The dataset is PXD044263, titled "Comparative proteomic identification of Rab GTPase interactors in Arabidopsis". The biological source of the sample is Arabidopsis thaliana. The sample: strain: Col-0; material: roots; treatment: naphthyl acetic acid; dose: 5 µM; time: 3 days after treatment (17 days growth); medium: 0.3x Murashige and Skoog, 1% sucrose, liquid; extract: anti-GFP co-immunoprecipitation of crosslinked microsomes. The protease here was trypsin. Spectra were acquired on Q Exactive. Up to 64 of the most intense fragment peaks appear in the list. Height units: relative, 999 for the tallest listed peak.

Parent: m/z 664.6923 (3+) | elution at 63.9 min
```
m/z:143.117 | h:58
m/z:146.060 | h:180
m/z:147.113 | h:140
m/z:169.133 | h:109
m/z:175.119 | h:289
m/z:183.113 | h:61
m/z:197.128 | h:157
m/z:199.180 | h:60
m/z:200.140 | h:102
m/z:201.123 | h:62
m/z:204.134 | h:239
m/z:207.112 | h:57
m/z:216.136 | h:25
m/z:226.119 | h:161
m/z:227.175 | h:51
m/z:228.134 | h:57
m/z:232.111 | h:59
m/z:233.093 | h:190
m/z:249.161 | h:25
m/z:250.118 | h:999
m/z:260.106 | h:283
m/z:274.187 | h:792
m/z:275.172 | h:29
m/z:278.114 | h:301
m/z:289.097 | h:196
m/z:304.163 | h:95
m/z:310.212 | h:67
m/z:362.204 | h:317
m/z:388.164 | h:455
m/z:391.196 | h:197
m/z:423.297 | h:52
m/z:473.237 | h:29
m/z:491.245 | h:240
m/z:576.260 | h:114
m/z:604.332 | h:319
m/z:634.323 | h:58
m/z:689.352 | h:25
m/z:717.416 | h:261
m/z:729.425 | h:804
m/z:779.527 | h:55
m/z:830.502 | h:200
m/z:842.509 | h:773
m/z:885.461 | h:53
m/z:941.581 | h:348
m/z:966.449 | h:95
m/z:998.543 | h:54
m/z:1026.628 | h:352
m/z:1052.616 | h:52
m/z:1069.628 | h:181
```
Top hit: NYLSSGSKEPVLLLESAGK 99%
Modified residues: none; Formula: C88H146N22O30; Explained intensity: 47%; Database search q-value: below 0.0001; Protein: UPF0481 protein At3g47200 (At3g47200, Q9SD53); Residues: 25-43; Protein's organism: Arabidopsis thaliana; Precursor neutral mass: 1991.055 Da; Order not shown by the fragments: N1-Y2, S4-E9, P10-V11
Matched peaks:
y1	147.113
internal-PV-CO	169.133
internal-LS-H2O	183.113
internal-PV	197.128
internal-LL-CO	199.180
internal-LS	201.123
y2	204.134
internal-SK	216.136
internal-LL	227.175
a2	250.118
b2-H2O	260.106
y3	275.172
b2	278.114
internal-PVL	310.212
y4	362.204
b3	391.196
internal-PVLL	423.297
y5-H2O	473.237
y5	491.245
y6	604.332
y7	717.416
y8	830.502
b9	966.449
y10	1026.628
Further peaks fit a co-eluting peptide: VC[Carbamidomethyl]QVIGAIVDVR/2 at m/z 664.87, with y1 175.119, y2 274.187, b3 388.164, y7 729.425, y8 842.509, y9 941.581